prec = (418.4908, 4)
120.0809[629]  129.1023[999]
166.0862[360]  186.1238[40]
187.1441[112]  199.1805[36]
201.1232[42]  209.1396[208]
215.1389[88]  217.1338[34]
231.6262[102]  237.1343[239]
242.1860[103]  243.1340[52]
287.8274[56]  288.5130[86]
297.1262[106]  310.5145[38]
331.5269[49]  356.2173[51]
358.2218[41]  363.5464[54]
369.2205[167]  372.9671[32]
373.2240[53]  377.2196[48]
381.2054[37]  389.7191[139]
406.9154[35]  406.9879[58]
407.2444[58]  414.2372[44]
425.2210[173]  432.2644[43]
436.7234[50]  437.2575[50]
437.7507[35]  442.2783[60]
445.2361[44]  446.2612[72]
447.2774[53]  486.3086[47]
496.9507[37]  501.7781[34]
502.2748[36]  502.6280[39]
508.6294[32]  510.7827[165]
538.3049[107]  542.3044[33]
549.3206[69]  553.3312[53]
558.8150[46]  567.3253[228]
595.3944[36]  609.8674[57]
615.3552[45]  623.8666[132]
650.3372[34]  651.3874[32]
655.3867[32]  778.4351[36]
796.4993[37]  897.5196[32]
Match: HVKNNGKIELIKMF - 99%
Molecular formula: C76H127N21O19S
Calculated mass: 1669.9338 Da
Precursor mass error: +0.2 ppm
Matched intensity: 58%
Bond coverage: 9 of 13
From protein: Eukaryotic translation initiation factor 3 subunit B (EIF3B, P55884)
Protein positions: 593-606
Protein's organism: Homo sapiens
Neutral mass: 1669.934 Da
Order not shown by the fragments: H1-V2, K3-G6
Explained peaks:
| m/z | ion |
|---|---|
| 120.0809 | Imm-F |
| 166.0862 | y1 |
| 186.1238 | int. GK |
| 209.1396 | a2 |
| 215.1389 | int. IE-CO |
| 231.6262 | b4-NH3++ |
| 237.1343 | b2 |
| 242.1860 | int. KI |
| 243.1340 | int. IE |
| 297.1262 | y2 |
| 356.2173 | int. IEL |
| 373.2240 | int. IKM |
| 381.2054 | b7-NH3++ |
| 389.7191 | b7++ |
| 414.2372 | prec-NH3++++ |
| 425.2210 | y3 |
| 437.2575 | b8-H2O++ |
| 437.7507 | b8-NH3++ |
| 446.2612 | b8++ |
| 486.3086 | int. LIKM |
| 501.7781 | b9-H2O++ |
| 502.2748 | b9-H2O++ 13C |
| 502.6280 | b13+++ |
| 510.7827 | b9++ |
| 538.3049 | y4 |
| 558.8150 | b10-NH3++ |
| 567.3253 | b10++ |
| 615.3552 | b11-NH3++ |
| 623.8666 | b11++ |
| 650.3372 | b6 |
| 651.3874 | y5 |
| 778.4351 | b7 |

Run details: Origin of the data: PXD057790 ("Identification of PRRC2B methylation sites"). The sample material stems from Homo sapiens. Sample conditions: strain: HEK 293T; extract: chymotrypsin digest. The enzyme used for digestion was chymotrypsin. Instrument: Q Exactive, HCD.